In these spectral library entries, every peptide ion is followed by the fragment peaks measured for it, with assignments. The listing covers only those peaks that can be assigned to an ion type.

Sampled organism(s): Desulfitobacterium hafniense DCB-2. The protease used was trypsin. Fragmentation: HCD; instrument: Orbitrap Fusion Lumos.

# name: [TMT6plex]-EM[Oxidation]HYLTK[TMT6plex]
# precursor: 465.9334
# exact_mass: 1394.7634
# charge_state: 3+
M/Z	Height %	ion
110.072	42.0	H immonium
136.077	95.0	Y immonium
230.173	29.5	cleaved tag
249.162	9.1	YL-CO internal
277.157	1.7	YL internal
322.161	17.6	b3++
331.222	12.6	a1
359.217	34.4	b1
376.280	33.6	y1
403.693	2.3	b4++
442.255	46.1	b2-CH4SO
459.318	3.7	y2-H2O
477.329	100.0	y2
506.254	37.5	b2
572.404	5.3	y3-H2O
579.316	49.8	b3-CH4SO
590.414	66.4	y3
615.319	14.9	a3
643.314	32.5	b3
735.468	1.7	y4-H2O
742.381	4.5	b4-CH4SO
753.479	17.8	y4
END
Match confidence: 0.99

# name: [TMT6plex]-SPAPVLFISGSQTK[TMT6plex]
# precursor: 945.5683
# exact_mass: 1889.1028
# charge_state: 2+
M/Z	Height %	ion
120.082	3.1	F immonium
141.103	3.9	PA-CO internal
169.099	9.5	PA internal
169.135	15.0	PV-CO internal
197.130	23.2	PV internal
230.172	100.0	cleaved tag
233.167	3.2	LF-CO internal
261.162	6.9	LF internal
266.152	4.5	PAP internal
268.168	3.3	APV internal
289.210	33.1	a1
310.215	18.6	PVL internal
317.205	56.3	b1
365.221	14.8	PAPV internal
376.279	30.1	y1
414.259	3.9	b2
457.283	8.6	PVLF internal
457.302	32.7	a3
477.328	23.6	y2
478.306	9.9	PAPVL internal
485.297	46.6	b3
582.350	3.4	b4
588.362	3.4	y3-NH3
605.388	13.6	y3
625.376	7.7	PAPVLF internal
653.424	18.4	a5
681.419	29.5	b5
692.420	12.3	y4
749.441	26.9	y5
766.508	9.0	a6
794.504	27.2	b6
818.464	4.1	y6-H2O
836.474	53.6	y6
913.578	9.5	a7
941.573	23.9	b7
949.559	29.4	y7
1026.666	2.8	a8
1054.658	9.4	b8
1078.616	3.5	y8-H2O
1096.628	33.3	y8
1141.690	5.1	b9
1209.713	23.5	y9
1285.744	4.0	b11
1308.779	4.0	y10
1405.833	25.6	y11
1476.872	5.2	y12
1573.923	10.9	y13
END
Match confidence: 0.99

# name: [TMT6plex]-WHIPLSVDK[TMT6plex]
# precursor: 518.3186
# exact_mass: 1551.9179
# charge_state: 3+
M/Z	Height %	ion
110.072	12.1	H immonium
173.130	2.5	LS-CO internal
183.151	35.9	IP-CO internal
201.125	6.3	LS internal
211.146	15.4	IP internal
230.172	40.5	cleaved tag
277.160	12.1	b2++
280.168	10.0	PLS-H2O internal
298.177	49.8	PLS internal
333.703	6.4	b3++
376.279	40.2	y1
382.230	2.7	b4++
388.258	10.0	a1
416.253	35.6	b1
444.278	3.0	y6++
491.307	33.8	y2
525.318	19.4	a2
553.313	100.0	b2
590.376	16.2	y3
638.403	7.4	a3
666.398	32.6	b3
677.408	65.8	y4
790.493	16.3	y5
887.545	15.4	y6
END
Match confidence: 0.99

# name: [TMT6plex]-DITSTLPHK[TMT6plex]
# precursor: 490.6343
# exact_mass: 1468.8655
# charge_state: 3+
M/Z	Height %	ion
110.073	10.0	H immonium
207.126	9.0	PH-CO internal
230.173	28.4	cleaved tag
235.122	22.2	PH internal
257.174	94.5	y2++
305.701	42.4	y3++
345.202	24.7	b1
376.281	100.0	y1
430.292	10.0	a2
458.287	35.7	b2
495.331	2.9	y2-H2O
513.341	76.6	y2
531.341	3.2	a3
541.325	8.6	b3-H2O
559.336	33.2	b3
592.385	2.1	y3-H2O
610.395	85.3	y3
618.374	8.0	a4
628.358	39.5	b4-H2O
646.369	52.7	b4
719.423	28.8	a5
723.480	2.2	y4
729.407	62.2	b5-H2O
747.418	64.6	b5
832.508	7.7	a6
842.492	9.4	b6-H2O
860.503	12.1	b6
END
Match confidence: 0.99